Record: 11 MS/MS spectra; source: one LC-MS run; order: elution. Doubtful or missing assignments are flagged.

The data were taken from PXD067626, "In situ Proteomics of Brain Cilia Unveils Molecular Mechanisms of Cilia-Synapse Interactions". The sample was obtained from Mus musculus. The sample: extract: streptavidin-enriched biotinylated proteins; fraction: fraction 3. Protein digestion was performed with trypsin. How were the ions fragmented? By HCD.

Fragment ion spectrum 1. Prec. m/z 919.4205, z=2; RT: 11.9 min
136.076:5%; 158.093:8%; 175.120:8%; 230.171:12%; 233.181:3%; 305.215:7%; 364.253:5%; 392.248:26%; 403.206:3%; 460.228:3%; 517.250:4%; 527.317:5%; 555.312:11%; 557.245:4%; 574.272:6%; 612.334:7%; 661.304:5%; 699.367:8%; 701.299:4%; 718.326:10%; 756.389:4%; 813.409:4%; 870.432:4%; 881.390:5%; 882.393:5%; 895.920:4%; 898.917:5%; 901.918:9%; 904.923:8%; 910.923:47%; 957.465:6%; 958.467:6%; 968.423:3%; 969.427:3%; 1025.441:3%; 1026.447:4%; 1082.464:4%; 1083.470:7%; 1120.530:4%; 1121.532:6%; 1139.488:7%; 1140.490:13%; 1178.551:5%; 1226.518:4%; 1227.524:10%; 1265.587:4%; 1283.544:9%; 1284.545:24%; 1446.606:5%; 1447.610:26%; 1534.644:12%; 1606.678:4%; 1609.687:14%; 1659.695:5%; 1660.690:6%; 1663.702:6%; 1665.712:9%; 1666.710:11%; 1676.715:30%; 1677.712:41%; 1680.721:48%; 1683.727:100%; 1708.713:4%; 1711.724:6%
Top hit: [TMTpro]-SYGSGGGSYGSGGGGGGGR (prob. 0.99)
Measured neutral mass: 1836.826 Da
Termini: one end was not made by the enzyme
Marked peaks:
136.076:5% (imm Y); 158.093:8% (y1-NH3); 175.120:8% (y1); 230.171:12% (?); 233.181:3% (?); 305.215:7% (intact tag); 364.253:5% (a1); 392.248:26% (b1); 403.206:3% (y5); 460.228:3% (y6); 517.250:4% (y7); 527.317:5% (a2); 555.312:11% (b2); 557.245:4% (y8-NH3); 574.272:6% (y8); 612.334:7% (b3); 661.304:5% (y9); 699.367:8% (b4); 701.299:4% (y10-NH3); 718.326:10% (y10); 756.389:4% (b5); 813.409:4% (b6); 870.432:4% (b7); 881.390:5% (y11); 882.393:5% (y11 M+1); 895.920:4% (?); 898.917:5% (?); 901.918:9% (?); 904.923:8% (?); 910.923:47% (?); 957.465:6% (b8); 958.467:6% (b8 M+1); 968.423:3% (y12); 969.427:3% (y12 M+1); 1025.441:3% (y13); 1026.447:4% (?); 1082.464:4% (y14); 1083.470:7% (?); 1120.530:4% (b9); 1121.532:6% (?); 1139.488:7% (y15); 1140.490:13% (?); 1178.551:5% (?); 1226.518:4% (y16); 1227.524:10% (?); 1265.587:4% (?); 1283.544:9% (y17); 1284.545:24% (?); 1446.606:5% (y18); 1447.610:26% (?); 1534.644:12% (?); 1606.678:4% (?); 1609.687:14% (?); 1659.695:5% (?); 1660.690:6% (?); 1663.702:6% (?); 1665.712:9% (?); 1666.710:11% (?); 1676.715:30% (?); 1677.712:41% (?); 1680.721:48% (?); 1683.727:100% (?); 1708.713:4% (?); 1711.724:6% (?)

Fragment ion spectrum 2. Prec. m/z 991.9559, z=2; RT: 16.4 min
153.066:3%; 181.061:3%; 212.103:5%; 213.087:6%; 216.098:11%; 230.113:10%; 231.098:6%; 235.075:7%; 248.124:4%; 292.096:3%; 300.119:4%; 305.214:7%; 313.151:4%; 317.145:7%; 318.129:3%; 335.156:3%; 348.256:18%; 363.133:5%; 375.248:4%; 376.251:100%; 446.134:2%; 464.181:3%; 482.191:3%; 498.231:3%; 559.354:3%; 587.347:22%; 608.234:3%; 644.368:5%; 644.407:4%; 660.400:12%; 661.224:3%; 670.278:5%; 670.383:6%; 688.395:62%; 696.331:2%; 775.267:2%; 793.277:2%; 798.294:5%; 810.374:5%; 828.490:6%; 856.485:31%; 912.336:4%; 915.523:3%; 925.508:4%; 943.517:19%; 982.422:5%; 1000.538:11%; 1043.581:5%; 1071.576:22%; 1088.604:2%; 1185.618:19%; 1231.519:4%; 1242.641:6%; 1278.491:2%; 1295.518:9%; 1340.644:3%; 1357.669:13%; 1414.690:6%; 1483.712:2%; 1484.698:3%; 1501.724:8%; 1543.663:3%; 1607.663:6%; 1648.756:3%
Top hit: [TMTpro]-APNTPASGANGDGSM[Oxidation]SQT (prob. 0.99)
Measured neutral mass: 1981.897 Da
Termini: one end was not made by the enzyme
Marked peaks:
153.066:3% (?); 181.061:3% (?); 212.103:5% (int(PN)); 213.087:6% (?); 216.098:11% (int(NT)); 230.113:10% (y2-H2O); 231.098:6% (y2-NH3); 235.075:7% (int(SM[Oxidation])); 248.124:4% (y2); 292.096:3% (int(GSM[Oxidation])); 300.119:4% (?); 305.214:7% (intact tag); 313.151:4% (int(PNT)); 317.145:7% (y3-H2O); 318.129:3% (y3-NH3); 335.156:3% (y3); 348.256:18% (a1); 363.133:5% (int(M[Oxidation]SQ)); 375.248:4% (?); 376.251:100% (b1); 446.134:2% (?); 464.181:3% (y4-H2O); 482.191:3% (y4); 498.231:3% (int(PASGAN)); 559.354:3% (a3); 587.347:22% (b3); 608.234:3% (y6-H2O); 644.368:5% (?); 644.407:4% (?); 660.400:12% (a4); 661.224:3% (?); 670.278:5% (?); 670.383:6% (b4-H2O); 688.395:62% (b4); 696.331:2% (?); 775.267:2% (?); 793.277:2% (?); 798.294:5% (y8); 810.374:5% (?); 828.490:6% (a6); 856.485:31% (b6); 912.336:4% (y9); 915.523:3% (a7); 925.508:4% (b7-H2O); 943.517:19% (b7); 982.422:5% (?); 1000.538:11% (b8); 1043.581:5% (a9); 1071.576:22% (b9); 1088.604:2% (?); 1185.618:19% (b10); 1231.519:4% (y14-CH4SO); 1242.641:6% (b11); 1278.491:2% (y14-NH3); 1295.518:9% (y14); 1340.644:3% (b12-NH3); 1357.669:13% (b12); 1414.690:6% (b13); 1483.712:2% (b14-H2O); 1484.698:3% (b14-NH3); 1501.724:8% (b14); 1543.663:3% (y17-CH4SO); 1607.663:6% (y17); 1648.756:3% (b15)

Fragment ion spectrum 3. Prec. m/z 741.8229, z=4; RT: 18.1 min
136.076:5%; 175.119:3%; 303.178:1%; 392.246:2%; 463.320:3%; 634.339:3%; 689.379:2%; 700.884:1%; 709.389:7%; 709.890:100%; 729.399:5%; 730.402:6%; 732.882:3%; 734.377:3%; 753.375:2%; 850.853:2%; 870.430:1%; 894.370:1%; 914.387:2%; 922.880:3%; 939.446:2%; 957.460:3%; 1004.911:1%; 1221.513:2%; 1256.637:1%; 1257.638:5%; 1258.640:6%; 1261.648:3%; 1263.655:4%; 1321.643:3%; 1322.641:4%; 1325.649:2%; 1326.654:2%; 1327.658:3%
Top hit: [TMTpro]-SYGSGGGSYGSGGGGGGHGSYGSGSSSGGYR (prob. 0.90)
Measured neutral mass: 2963.262 Da
Termini: one end was not made by the enzyme
Marked peaks:
136.076:5% (imm Y); 175.119:3% (y1); 303.178:1% (?); 392.246:2% (b1); 463.320:3% (?); 634.339:3% (?); 689.379:2% (?); 700.884:1% (?); 709.389:7% (?); 709.890:100% (?); 729.399:5% (?); 730.402:6% (?); 732.882:3% (?); 734.377:3% (?); 753.375:2% (?); 850.853:2% (y20^2); 870.430:1% (b7); 894.370:1% (y21^2); 914.387:2% (?); 922.880:3% (y22^2); 939.446:2% (b8-H2O); 957.460:3% (b8); 1004.911:1% (?); 1221.513:2% (y13); 1256.637:1% (?); 1257.638:5% (?); 1258.640:6% (?); 1261.648:3% (?); 1263.655:4% (?); 1321.643:3% (?); 1322.641:4% (?); 1325.649:2% (?); 1326.654:2% (?); 1327.658:3% (?)

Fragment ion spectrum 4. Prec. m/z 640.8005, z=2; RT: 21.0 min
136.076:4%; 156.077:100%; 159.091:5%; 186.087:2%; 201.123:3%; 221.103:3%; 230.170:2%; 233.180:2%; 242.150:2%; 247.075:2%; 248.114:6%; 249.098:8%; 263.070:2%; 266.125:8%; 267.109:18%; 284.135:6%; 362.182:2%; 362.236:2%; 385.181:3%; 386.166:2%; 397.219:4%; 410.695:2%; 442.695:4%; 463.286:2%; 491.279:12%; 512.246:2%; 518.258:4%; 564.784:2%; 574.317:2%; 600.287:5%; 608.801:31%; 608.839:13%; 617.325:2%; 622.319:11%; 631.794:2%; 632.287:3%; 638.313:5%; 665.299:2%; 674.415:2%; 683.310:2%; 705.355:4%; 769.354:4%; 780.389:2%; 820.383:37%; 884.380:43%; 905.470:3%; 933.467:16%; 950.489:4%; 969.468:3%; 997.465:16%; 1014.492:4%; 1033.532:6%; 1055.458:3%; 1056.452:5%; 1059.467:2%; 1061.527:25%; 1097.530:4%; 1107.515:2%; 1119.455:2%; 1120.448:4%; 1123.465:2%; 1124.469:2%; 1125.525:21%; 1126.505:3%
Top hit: [TMTpro]-GEMM[Oxidation]DLQH (prob. 0.55); else [TMTpro]-GEM[Oxidation]MDLQH (prob. 0.45)
The fragments leave the site open.
Measured neutral mass: 1279.586 Da
Marked peaks for the leading candidate:
136.076:4% (?); 156.077:100% (y1); 159.091:5% (?); 186.087:2% (?); 201.123:3% (?); 221.103:3% (?); 230.170:2% (?); 233.180:2% (?); 242.150:2% (int(LQ)); 247.075:2% (?); 248.114:6% (y4-NH3^2); 249.098:8% (?); 263.070:2% (int(M[Oxidation]D)); 266.125:8% (y2-H2O); 267.109:18% (y2-NH3); 284.135:6% (y2); 362.182:2% (?); 362.236:2% (b1); 385.181:3% (?); 386.166:2% (?); 397.219:4% (y3); 410.695:2% (?); 442.695:4% (?); 463.286:2% (a2); 491.279:12% (b2); 512.246:2% (y4); 518.258:4% (?); 564.784:2% (?); 574.317:2% (?); 600.287:5% (?); 608.801:31% (precursor-CH4SO^2); 608.839:13% (?); 617.325:2% (?); 622.319:11% (b3); 631.794:2% (precursor-H2O^2); 632.287:3% (precursor-NH3^2); 638.313:5% (?); 665.299:2% (?); 674.415:2% (?); 683.310:2% (?); 705.355:4% (b4-CH4SO); 769.354:4% (b4); 780.389:2% (?); 820.383:37% (b5-CH4SO); 884.380:43% (b5); 905.470:3% (?); 933.467:16% (b6-CH4SO); 950.489:4% (?); 969.468:3% (a6); 997.465:16% (b6); 1014.492:4% (?); 1033.532:6% (?); 1055.458:3% (?); 1056.452:5% (?); 1059.467:2% (?); 1061.527:25% (b7-CH4SO); 1097.530:4% (a7); 1107.515:2% (b7-H2O); 1119.455:2% (?); 1120.448:4% (?); 1123.465:2% (?); 1124.469:2% (?); 1125.525:21% (b7); 1126.505:3% (?)

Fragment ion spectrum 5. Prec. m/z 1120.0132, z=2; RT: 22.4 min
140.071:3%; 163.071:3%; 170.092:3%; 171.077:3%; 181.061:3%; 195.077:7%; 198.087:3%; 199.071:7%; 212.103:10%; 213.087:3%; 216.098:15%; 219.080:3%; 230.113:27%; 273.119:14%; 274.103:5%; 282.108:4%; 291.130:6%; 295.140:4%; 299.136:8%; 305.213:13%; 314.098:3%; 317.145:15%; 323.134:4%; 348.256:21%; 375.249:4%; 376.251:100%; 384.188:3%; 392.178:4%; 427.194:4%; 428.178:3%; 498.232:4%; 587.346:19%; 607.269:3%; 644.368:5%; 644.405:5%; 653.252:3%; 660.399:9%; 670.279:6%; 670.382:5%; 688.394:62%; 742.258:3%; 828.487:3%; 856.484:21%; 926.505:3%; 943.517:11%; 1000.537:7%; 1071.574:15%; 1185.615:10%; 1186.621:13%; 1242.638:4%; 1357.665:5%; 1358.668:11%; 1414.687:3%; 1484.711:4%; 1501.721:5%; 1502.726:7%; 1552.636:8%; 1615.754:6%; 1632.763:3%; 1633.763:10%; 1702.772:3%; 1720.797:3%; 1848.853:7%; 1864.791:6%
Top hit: [TMTpro]-APNTPASGANGDGSMSQTQSG (prob. 0.99)
Measured neutral mass: 2238.012 Da
Termini: one end was not made by the enzyme
Marked peaks:
140.071:3% (?); 163.071:3% (y2); 170.092:3% (?); 171.077:3% (?); 181.061:3% (?); 195.077:7% (?); 198.087:3% (int(NT-H2O)); 199.071:7% (?); 212.103:10% (int(PN)); 213.087:3% (?); 216.098:15% (int(NT)); 219.080:3% (int(SM)); 230.113:27% (int(QT)); 273.119:14% (y3-H2O); 274.103:5% (y3-NH3); 282.108:4% (?); 291.130:6% (y3); 295.140:4% (?); 299.136:8% (int(SQT-H2O)); 305.213:13% (intact tag); 314.098:3% (?); 317.145:15% (int(SQT)); 323.134:4% (?); 348.256:21% (a1); 375.249:4% (?); 376.251:100% (b1); 384.188:3% (int(NTPA)); 392.178:4% (y4); 427.194:4% (?); 428.178:3% (?); 498.232:4% (int(PASGAN)); 587.346:19% (b3); 607.269:3% (y6); 644.368:5% (?); 644.405:5% (?); 653.252:3% (?); 660.399:9% (a4); 670.279:6% (?); 670.382:5% (b4-H2O); 688.394:62% (b4); 742.258:3% (?); 828.487:3% (a6); 856.484:21% (b6); 926.505:3% (?); 943.517:11% (b7); 1000.537:7% (b8); 1071.574:15% (b9); 1185.615:10% (b10); 1186.621:13% (b10 M+1); 1242.638:4% (b11); 1357.665:5% (b12); 1358.668:11% (?); 1414.687:3% (b13); 1484.711:4% (?); 1501.721:5% (b14); 1502.726:7% (b14 M+1); 1552.636:8% (?); 1615.754:6% (?); 1632.763:3% (b15); 1633.763:10% (?); 1702.772:3% (b16-NH3); 1720.797:3% (?); 1848.853:7% (?); 1864.791:6% (?)

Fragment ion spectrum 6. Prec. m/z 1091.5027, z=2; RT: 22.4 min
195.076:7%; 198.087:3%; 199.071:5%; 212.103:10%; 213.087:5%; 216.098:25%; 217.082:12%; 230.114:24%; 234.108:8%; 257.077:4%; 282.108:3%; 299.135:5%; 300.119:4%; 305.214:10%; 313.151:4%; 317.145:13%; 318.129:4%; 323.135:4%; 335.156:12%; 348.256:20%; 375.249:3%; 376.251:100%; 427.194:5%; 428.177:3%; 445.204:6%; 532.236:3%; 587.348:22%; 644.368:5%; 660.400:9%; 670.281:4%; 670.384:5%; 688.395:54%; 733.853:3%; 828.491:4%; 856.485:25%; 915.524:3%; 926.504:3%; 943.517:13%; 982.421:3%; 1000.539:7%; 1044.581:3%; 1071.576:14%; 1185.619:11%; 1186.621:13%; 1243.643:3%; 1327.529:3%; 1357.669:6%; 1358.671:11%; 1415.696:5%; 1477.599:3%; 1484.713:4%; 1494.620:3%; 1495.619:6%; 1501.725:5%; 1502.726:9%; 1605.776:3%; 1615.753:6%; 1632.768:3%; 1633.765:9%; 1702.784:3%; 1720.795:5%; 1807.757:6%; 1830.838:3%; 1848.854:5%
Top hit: [TMTpro]-APNTPASGANGDGSMSQTQS (prob. 0.99)
Measured neutral mass: 2180.991 Da
Termini: one end was not made by the enzyme
Marked peaks:
195.076:7% (?); 198.087:3% (?); 199.071:5% (?); 212.103:10% (int(PN)); 213.087:5% (?); 216.098:25% (y2-H2O); 217.082:12% (y2-NH3); 230.114:24% (int(QT)); 234.108:8% (y2); 257.077:4% (?); 282.108:3% (?); 299.135:5% (?); 300.119:4% (?); 305.214:10% (intact tag); 313.151:4% (int(PNT)); 317.145:13% (y3-H2O); 318.129:4% (y3-NH3); 323.135:4% (?); 335.156:12% (y3); 348.256:20% (a1); 375.249:3% (?); 376.251:100% (b1); 427.194:5% (?); 428.177:3% (?); 445.204:6% (y4-H2O); 532.236:3% (y5-H2O); 587.348:22% (b3); 644.368:5% (?); 660.400:9% (a4); 670.281:4% (?); 670.384:5% (b4-H2O); 688.395:54% (b4); 733.853:3% (?); 828.491:4% (a6); 856.485:25% (b6); 915.524:3% (a7); 926.504:3% (?); 943.517:13% (b7); 982.421:3% (?); 1000.539:7% (b8); 1044.581:3% (?); 1071.576:14% (b9); 1185.619:11% (b10); 1186.621:13% (b10 M+1); 1243.643:3% (?); 1327.529:3% (?); 1357.669:6% (b12); 1358.671:11% (?); 1415.696:5% (?); 1477.599:3% (y16-NH3); 1484.713:4% (?); 1494.620:3% (y16); 1495.619:6% (?); 1501.725:5% (b14); 1502.726:9% (?); 1605.776:3% (?); 1615.753:6% (?); 1632.768:3% (b15); 1633.765:9% (?); 1702.784:3% (?); 1720.795:5% (?); 1807.757:6% (?); 1830.838:3% (b17-NH3); 1848.854:5% (?)

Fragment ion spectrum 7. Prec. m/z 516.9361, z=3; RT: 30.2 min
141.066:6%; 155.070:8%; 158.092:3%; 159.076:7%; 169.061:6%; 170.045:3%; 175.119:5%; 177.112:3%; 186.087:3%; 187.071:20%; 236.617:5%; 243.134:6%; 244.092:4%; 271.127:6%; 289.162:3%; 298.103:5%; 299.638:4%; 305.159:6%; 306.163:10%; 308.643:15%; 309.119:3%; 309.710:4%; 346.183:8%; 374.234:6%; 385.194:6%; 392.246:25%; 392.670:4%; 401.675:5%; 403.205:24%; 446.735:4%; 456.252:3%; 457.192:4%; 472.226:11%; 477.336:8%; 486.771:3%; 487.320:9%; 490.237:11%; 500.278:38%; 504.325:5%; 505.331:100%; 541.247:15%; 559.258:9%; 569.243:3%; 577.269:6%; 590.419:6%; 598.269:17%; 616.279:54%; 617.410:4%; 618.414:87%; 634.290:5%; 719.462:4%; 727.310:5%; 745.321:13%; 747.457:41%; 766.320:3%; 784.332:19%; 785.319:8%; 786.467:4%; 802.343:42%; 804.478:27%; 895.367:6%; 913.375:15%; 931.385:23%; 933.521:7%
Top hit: unidentified
Measured neutral mass: 1547.786 Da

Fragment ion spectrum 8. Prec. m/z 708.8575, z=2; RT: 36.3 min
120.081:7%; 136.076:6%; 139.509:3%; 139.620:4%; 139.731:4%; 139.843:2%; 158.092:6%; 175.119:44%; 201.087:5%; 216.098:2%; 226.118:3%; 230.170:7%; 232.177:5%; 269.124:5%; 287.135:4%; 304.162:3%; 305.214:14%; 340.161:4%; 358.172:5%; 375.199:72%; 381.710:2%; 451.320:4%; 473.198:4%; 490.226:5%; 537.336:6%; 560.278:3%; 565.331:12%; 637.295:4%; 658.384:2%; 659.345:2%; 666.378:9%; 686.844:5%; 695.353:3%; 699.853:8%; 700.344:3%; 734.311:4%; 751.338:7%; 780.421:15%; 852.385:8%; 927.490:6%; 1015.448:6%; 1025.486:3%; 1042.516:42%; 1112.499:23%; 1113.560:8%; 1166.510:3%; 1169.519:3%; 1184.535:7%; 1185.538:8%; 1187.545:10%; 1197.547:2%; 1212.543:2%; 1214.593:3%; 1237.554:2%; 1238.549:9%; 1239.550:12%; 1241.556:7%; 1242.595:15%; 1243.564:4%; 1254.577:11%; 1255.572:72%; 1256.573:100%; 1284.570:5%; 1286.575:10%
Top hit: [TMTpro]-PYTNFDAER (prob. 0.99)
Measured neutral mass: 1415.700 Da
Marked peaks:
120.081:7% (imm F); 136.076:6% (imm Y); 139.509:3% (?); 139.620:4% (?); 139.731:4% (?); 139.843:2% (?); 158.092:6% (y1-NH3); 175.119:44% (y1); 201.087:5% (int(AE)); 216.098:2% (int(TN)); 226.118:3% (?); 230.170:7% (?); 232.177:5% (?); 269.124:5% (?); 287.135:4% (y2-NH3); 304.162:3% (y2); 305.214:14% (intact tag); 340.161:4% (?); 358.172:5% (y3-NH3); 375.199:72% (y3); 381.710:2% (?); 451.320:4% (?); 473.198:4% (y4-NH3); 490.226:5% (y4); 537.336:6% (a2); 560.278:3% (?); 565.331:12% (b2); 637.295:4% (y5); 658.384:2% (?); 659.345:2% (?); 666.378:9% (b3); 686.844:5% (?); 695.353:3% (?); 699.853:8% (precursor-H2O^2); 700.344:3% (precursor-NH3^2); 734.311:4% (y6-NH3); 751.338:7% (y6); 780.421:15% (b4); 852.385:8% (y7); 927.490:6% (b5); 1015.448:6% (y8); 1025.486:3% (b6-NH3); 1042.516:42% (b6); 1112.499:23% (?); 1113.560:8% (b7); 1166.510:3% (?); 1169.519:3% (?); 1184.535:7% (?); 1185.538:8% (?); 1187.545:10% (?); 1197.547:2% (?); 1212.543:2% (?); 1214.593:3% (?); 1237.554:2% (?); 1238.549:9% (?); 1239.550:12% (?); 1241.556:7% (?); 1242.595:15% (b8); 1243.564:4% (?); 1254.577:11% (?); 1255.572:72% (?); 1256.573:100% (?); 1284.570:5% (?); 1286.575:10% (?)

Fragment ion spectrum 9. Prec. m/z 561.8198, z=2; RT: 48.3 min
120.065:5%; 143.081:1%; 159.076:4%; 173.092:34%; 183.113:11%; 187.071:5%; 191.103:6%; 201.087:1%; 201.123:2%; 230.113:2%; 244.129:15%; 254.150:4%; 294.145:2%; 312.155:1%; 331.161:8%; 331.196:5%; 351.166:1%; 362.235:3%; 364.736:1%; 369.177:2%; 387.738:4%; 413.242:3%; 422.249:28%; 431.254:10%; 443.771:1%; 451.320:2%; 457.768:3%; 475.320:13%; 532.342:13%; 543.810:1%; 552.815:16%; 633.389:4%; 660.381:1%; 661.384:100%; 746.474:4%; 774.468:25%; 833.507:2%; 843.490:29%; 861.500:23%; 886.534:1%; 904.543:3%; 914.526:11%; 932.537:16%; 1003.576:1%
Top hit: [TMTpro]-GLGEISAAT (prob. 0.99)
Measured neutral mass: 1121.625 Da
Termini: one end was not made by the enzyme
Marked peaks:
120.065:5% (y1); 143.081:1% (int(AA)); 159.076:4% (int(SA)); 173.092:34% (y2-H2O); 183.113:11% (int(IS-H2O)); 187.071:5% (int(GE)); 191.103:6% (y2); 201.087:1% (?); 201.123:2% (int(IS)); 230.113:2% (int(SAA)); 244.129:15% (y3-H2O); 254.150:4% (?); 294.145:2% (?); 312.155:1% (?); 331.161:8% (y4-H2O); 331.196:5% (?); 351.166:1% (?); 362.235:3% (b1); 364.736:1% (?); 369.177:2% (?); 387.738:4% (?); 413.242:3% (int(LGEI)); 422.249:28% (?); 431.254:10% (?); 443.771:1% (?); 451.320:2% (?); 457.768:3% (?); 475.320:13% (b2); 532.342:13% (b3); 543.810:1% (?); 552.815:16% (precursor-H2O^2); 633.389:4% (a4); 660.381:1% (?); 661.384:100% (b4); 746.474:4% (a5); 774.468:25% (b5); 833.507:2% (a6); 843.490:29% (b6-H2O); 861.500:23% (b6); 886.534:1% (?); 904.543:3% (a7); 914.526:11% (b7-H2O); 932.537:16% (b7); 1003.576:1% (b8)

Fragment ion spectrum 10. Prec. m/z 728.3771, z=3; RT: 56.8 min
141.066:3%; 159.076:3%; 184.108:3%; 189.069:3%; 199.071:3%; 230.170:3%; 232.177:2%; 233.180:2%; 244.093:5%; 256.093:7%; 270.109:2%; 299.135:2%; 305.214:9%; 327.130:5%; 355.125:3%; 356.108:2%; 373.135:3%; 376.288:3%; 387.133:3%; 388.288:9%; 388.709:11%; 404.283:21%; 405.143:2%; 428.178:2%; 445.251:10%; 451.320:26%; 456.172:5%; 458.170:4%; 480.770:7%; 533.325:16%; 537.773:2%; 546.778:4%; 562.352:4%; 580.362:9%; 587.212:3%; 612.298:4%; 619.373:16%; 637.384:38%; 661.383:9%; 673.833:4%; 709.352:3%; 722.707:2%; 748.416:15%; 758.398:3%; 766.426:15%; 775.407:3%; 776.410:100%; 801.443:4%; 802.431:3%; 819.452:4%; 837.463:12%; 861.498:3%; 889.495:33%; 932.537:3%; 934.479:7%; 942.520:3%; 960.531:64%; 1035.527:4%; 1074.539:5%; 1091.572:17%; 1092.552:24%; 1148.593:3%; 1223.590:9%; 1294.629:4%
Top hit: [TMTpro]-VEQDLAMGTD[Dehydrated]AEGEK[TMTpro] (prob. 0.65); else [TMTpro]-VEQDLAMGT[Dehydrated]DAEGEK[TMTpro] (prob. 0.20)
The fragments leave the site open.
Measured neutral mass: 2182.109 Da
Marked peaks for the leading candidate:
141.066:3% (int(GT-H2O)); 159.076:3% (int(GT)); 184.108:3% (?); 189.069:3% (int(MG)); 199.071:3% (int(TD[Dehydrated])); 230.170:3% (?); 232.177:2% (?); 233.180:2% (?); 244.093:5% (int(QD)); 256.093:7% (int(GTD[Dehydrated])); 270.109:2% (int(TD[Dehydrated]A)); 299.135:2% (?); 305.214:9% (intact tag); 327.130:5% (int(GTD[Dehydrated]A)); 355.125:3% (int(D[Dehydrated]AEG)); 356.108:2% (?); 373.135:3% (int(EQD)); 376.288:3% (a1); 387.133:3% (int(MGTD[Dehydrated])); 388.288:9% (?); 388.709:11% (?); 404.283:21% (b1); 405.143:2% (?); 428.178:2% (?); 445.251:10% (?); 451.320:26% (y1); 456.172:5% (?); 458.170:4% (?); 480.770:7% (?); 533.325:16% (b2); 537.773:2% (y8-H2O^2); 546.778:4% (y8^2); 562.352:4% (y2-H2O); 580.362:9% (y2); 587.212:3% (?); 612.298:4% (y9^2); 619.373:16% (y3-H2O); 637.384:38% (y3); 661.383:9% (b3); 673.833:4% (?); 709.352:3% (?); 722.707:2% (precursor-NH3^3); 748.416:15% (y4-H2O); 758.398:3% (b4-H2O); 766.426:15% (y4); 775.407:3% (?); 776.410:100% (b4); 801.443:4% (?); 802.431:3% (?); 819.452:4% (y5-H2O); 837.463:12% (y5); 861.498:3% (a5); 889.495:33% (b5); 932.537:3% (a6); 934.479:7% (y6); 942.520:3% (b6-H2O); 960.531:64% (b6); 1035.527:4% (y7); 1074.539:5% (b7-NH3); 1091.572:17% (b7); 1092.552:24% (y8); 1148.593:3% (b8); 1223.590:9% (y9); 1294.629:4% (y10)

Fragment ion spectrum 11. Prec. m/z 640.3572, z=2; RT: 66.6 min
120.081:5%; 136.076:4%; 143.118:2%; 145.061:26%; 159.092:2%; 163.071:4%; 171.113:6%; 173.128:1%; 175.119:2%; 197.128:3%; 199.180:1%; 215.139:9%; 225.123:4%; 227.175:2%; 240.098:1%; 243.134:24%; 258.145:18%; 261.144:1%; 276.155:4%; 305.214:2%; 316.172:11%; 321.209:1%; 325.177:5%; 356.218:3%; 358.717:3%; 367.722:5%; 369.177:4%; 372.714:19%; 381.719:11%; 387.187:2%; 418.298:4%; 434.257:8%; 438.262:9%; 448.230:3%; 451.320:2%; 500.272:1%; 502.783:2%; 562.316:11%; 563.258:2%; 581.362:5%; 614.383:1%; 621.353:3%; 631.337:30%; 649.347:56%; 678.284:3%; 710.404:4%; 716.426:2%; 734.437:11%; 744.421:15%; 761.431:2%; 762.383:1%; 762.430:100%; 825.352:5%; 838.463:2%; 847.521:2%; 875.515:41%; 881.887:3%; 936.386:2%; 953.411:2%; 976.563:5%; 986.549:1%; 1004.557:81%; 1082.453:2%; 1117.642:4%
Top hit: [TMTpro]-EQSILELGS (prob. 0.99)
Measured neutral mass: 1278.700 Da
Termini: one end was not made by the enzyme
Marked peaks:
120.081:5% (?); 136.076:4% (?); 143.118:2% (int(LG-CO)); 145.061:26% (y2-H2O); 159.092:2% (?); 163.071:4% (y2); 171.113:6% (int(LG)); 173.128:1% (?); 175.119:2% (?); 197.128:3% (?); 199.180:1% (int(IL-CO)); 215.139:9% (int(LE-CO)); 225.123:4% (int(LE-H2O)); 227.175:2% (int(IL)); 240.098:1% (?); 243.134:24% (int(LE)); 258.145:18% (y3-H2O); 261.144:1% (?); 276.155:4% (y3); 305.214:2% (intact tag); 316.172:11% (?); 321.209:1% (?); 325.177:5% (?); 356.218:3% (int(ILE)); 358.717:3% (?); 367.722:5% (?); 369.177:4% (?); 372.714:19% (?); 381.719:11% (?); 387.187:2% (y4-H2O); 418.298:4% (?); 434.257:8% (b1); 438.262:9% (?); 448.230:3% (?); 451.320:2% (?); 500.272:1% (y5-H2O); 502.783:2% (?); 562.316:11% (b2); 563.258:2% (?); 581.362:5% (?); 614.383:1% (?); 621.353:3% (a3); 631.337:30% (b3-H2O); 649.347:56% (b3); 678.284:3% (?); 710.404:4% (?); 716.426:2% (?); 734.437:11% (a4); 744.421:15% (b4-H2O); 761.431:2% (?); 762.383:1% (?); 762.430:100% (b4); 825.352:5% (?); 838.463:2% (?); 847.521:2% (a5); 875.515:41% (b5); 881.887:3% (?); 936.386:2% (?); 953.411:2% (?); 976.563:5% (a6); 986.549:1% (b6-H2O); 1004.557:81% (b6); 1082.453:2% (?); 1117.642:4% (b7)